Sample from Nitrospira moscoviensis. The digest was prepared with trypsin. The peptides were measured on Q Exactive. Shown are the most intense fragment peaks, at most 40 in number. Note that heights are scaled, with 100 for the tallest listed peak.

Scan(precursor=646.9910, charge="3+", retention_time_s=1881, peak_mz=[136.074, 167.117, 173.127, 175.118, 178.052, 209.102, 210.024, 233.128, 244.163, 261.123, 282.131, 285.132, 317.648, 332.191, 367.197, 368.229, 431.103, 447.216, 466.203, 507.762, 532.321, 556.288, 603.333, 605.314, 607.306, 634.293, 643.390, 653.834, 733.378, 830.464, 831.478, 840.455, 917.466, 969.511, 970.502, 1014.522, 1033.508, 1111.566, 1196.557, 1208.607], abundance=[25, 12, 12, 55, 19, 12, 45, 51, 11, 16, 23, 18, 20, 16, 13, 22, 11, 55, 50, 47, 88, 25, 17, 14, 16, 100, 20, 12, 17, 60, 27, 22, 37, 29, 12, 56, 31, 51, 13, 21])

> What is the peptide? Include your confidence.
#1 HADAAPAPPPPPSPSTTATR, 0.99

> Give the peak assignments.
| m/z | ion |
|---|---|
| 175.118 | y(1)+ |
| 733.378 | y(7)+ |
| 367.197 | y(7)++ |
| 917.466 | y(9)+ |
| 1014.522 | y(10)+ |
| 507.762 | y(10)++ |
| 1111.566 | y(11)+ |
| 556.288 | y(11)++ |
| 1208.607 | y(12)+ |
| 209.102 | b(2)+ |
| 466.203 | b(5)+ |
| 282.131 | b(6)++ |
| 634.293 | b(7)+ |
| 317.648 | b(7)++ |

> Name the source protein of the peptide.
SHOCT domain-containing protein (NITMOv2_0796, A0A0K2G8D0), residues 166 to 185.

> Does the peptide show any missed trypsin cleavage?
None.

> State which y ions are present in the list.
y1, y7, y9, y10, y11 and y12.

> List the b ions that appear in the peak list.
b2, b5, b6 and b7.